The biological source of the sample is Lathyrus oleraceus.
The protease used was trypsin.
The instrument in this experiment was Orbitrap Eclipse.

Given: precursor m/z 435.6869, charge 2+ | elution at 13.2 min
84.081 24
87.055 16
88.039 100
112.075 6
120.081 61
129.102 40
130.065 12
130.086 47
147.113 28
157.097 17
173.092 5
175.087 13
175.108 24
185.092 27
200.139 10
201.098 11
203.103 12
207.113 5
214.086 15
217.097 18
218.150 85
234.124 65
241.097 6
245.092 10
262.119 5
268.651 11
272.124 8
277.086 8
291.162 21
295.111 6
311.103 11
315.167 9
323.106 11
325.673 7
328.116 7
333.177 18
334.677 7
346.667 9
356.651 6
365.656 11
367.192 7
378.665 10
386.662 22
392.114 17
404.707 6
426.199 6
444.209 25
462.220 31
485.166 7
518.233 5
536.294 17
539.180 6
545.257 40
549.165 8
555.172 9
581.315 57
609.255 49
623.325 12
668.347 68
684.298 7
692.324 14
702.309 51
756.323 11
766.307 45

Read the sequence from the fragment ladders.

Precursor m/z = 435.6869, charge = 2+, neutral mass = 869.359 Da.

Reading the y ions from the C-terminus, with water plus a proton (19.018) as the start:
y1 147.113: +128.095 = K
y2 218.150: +71.037 = A
y3 333.177: +115.027 = D
y4 462.220: +129.043 = E
y5 609.255: +147.035 = M(+15.99)
y6 756.323: +147.068 = F
From the last y ion up to MH+: 114.04 = N

Result: NFM[Oxidation]EDAK, 869.359 Da (calculated).

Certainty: almost certain
Ions assigned: 84.081 is immonium K-NH3, 87.055 is a1+, 88.039 is immonium D, 120.081 is immonium F, 129.102 is y1-H2O+, 130.086 is y1-NH3+, 147.113 is y1+, 200.139 is y2-H2O+, 218.150 is y2+, 234.124 is a2+, 245.092 is b2-NH3+, 262.119 is b2+, 315.167 is y3-H2O+, 333.177 is y3+, 346.667 is y6-CH4SO++, 378.665 is y6++, 392.114 is internal-M[Oxidation]ED, 444.209 is y4-H2O+, 462.220 is y4+, 539.180 is internal-FM[Oxidation]ED, 545.257 is y5-CH4SO+, 609.255 is y5+, 692.324 is y6-CH4SO+, 756.323 is y6+